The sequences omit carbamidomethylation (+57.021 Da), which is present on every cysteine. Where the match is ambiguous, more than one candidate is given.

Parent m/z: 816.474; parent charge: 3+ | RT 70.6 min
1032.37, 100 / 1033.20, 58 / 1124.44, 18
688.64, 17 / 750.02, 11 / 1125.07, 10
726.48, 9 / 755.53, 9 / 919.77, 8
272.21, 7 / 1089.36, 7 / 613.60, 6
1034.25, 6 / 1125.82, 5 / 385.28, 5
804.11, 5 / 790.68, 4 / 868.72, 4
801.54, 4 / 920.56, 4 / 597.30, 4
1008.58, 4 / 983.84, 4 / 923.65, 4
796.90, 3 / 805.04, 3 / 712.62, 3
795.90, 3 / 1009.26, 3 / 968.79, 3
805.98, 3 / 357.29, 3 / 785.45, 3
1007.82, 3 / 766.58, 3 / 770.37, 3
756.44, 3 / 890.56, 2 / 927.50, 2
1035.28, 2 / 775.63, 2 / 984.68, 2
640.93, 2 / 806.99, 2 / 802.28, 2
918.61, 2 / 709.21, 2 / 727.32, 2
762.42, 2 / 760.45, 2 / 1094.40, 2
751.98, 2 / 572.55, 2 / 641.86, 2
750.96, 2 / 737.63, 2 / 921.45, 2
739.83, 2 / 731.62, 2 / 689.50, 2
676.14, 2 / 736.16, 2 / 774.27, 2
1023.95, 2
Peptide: SLALPMVILGTAHPVKFPEAVEK - secure, 99%
Molecular formula: C114H187N27O30S
Monoisotopic mass: 2446.3658 Da
Share of listed intensity explained: 47%
Backbone bonds with an ion: 6 of 22
Precursor neutral mass: 2446.400 Da
Residues the ladder does not order: S1-L2, P5-V7, G10-A12, H13-K23
Fragment ions: {"b3": 272.21, "b4": 385.28, "y11^2+": 640.93, "y19^3+": 688.64, "b7": 712.62, "y20^3+": 726.48, "y21^3+": 750.02, "y14^2+": 755.53, "y7-H2O": 801.54, "y16^2+": 868.72, "y19^2+": 1032.37, "y21^2+": 1124.44}

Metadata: Conditions of this sample: organism: Azotobacter chroococcum; strain: NCIMB 8003; material: cells. The protease here was trypsin. Peptides were fragmented with CID and the spectra were recorded on Orbitrap Fusion. Low-resolution MS/MS; allow 0.5 m/z on fragment masses.